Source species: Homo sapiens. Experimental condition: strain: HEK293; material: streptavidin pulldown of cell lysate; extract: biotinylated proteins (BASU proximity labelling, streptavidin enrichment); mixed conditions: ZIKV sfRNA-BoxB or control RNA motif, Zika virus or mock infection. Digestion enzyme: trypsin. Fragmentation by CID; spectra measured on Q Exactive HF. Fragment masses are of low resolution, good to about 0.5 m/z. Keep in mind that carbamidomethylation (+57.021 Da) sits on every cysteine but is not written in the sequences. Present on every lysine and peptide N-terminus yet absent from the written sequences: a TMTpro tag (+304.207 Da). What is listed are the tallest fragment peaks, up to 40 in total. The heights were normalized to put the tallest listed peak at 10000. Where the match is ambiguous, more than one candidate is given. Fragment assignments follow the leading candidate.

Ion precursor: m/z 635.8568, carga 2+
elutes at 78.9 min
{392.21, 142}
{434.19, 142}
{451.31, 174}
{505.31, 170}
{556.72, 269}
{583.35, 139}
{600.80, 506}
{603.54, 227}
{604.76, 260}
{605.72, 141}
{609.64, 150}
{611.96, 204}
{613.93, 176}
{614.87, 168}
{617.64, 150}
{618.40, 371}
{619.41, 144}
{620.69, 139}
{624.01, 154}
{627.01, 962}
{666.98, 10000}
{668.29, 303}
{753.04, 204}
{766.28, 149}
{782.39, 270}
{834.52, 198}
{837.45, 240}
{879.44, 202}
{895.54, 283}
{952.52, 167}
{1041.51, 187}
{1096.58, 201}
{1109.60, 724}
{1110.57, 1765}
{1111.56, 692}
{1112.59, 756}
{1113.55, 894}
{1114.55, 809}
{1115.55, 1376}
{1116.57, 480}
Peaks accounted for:
y(8) 879.44
b(3) +SLY 668.29
b(4) +N 782.39
b(5) +L 895.54
b(6) +G 952.52
b(8) +GS 1096.58
prec-H2O^2 627.01
Match: SLYNLGGSR (highly likely)
Modified residues: only the fixed ones | Chemical formula: C49[13C]7H92N14[15N]2O17 | Calculated monoisotopic mass: 1269.7002 Da | Explained intensity: 10% | Backbone bonds with an ion: 6 of 8 | Source protein: Keratin, type II cytoskeletal 1b (KRT77, Q7Z794) | Protein positions: 60-68 | Observed mass: 1269.699 Da | Stretches of unproven order: L2-Y3, G7-S8